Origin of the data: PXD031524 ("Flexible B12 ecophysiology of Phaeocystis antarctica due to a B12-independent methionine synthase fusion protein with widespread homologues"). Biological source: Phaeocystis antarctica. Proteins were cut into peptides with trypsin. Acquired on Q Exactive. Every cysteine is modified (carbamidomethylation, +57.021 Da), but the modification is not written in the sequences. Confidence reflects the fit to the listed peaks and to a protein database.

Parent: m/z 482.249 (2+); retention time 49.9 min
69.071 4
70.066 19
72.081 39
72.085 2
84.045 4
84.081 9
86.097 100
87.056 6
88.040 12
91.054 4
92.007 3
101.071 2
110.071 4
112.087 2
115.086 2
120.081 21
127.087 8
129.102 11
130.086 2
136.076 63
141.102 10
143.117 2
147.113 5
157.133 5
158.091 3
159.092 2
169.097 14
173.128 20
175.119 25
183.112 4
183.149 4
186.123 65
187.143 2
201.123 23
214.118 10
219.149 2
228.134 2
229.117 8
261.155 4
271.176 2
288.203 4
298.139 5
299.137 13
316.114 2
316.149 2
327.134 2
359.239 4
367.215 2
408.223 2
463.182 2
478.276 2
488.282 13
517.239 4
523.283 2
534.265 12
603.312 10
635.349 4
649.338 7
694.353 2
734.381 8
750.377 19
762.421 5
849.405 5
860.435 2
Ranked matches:
- NVFDEAIR 99%
Mods: none; Matched intensity: 52%; Backbone bonds with an ion: 6 of 7; Measured neutral mass: 962.483 Da; Residues the ladder does not order: N1-V2
Peak assignments: 72.081 -> V immonium | 84.045 -> E-H2O immonium | 86.097 -> L/I immonium | 87.056 -> a1 | 88.040 -> D immonium | 112.087 -> R-NH3 immonium | 120.081 -> F immonium | 158.091 -> y1-NH3 | 175.119 -> y1 | 186.123 -> a2 | 214.118 -> b2 | 271.176 -> y2-NH3 | 288.203 -> y2 | 316.114 -> internal DEA | 359.239 -> y3 | 463.182 -> internal FDEA | 488.282 -> y4 | 603.312 -> y5 | 750.377 -> y6
Likely interfering peptide: IDSLPFDR, 2+, precursor 481.75. Ions: 229.117 -> b2 | 316.149 -> b3 | 534.265 -> y4 | 734.381 -> y6 | 849.405 -> y7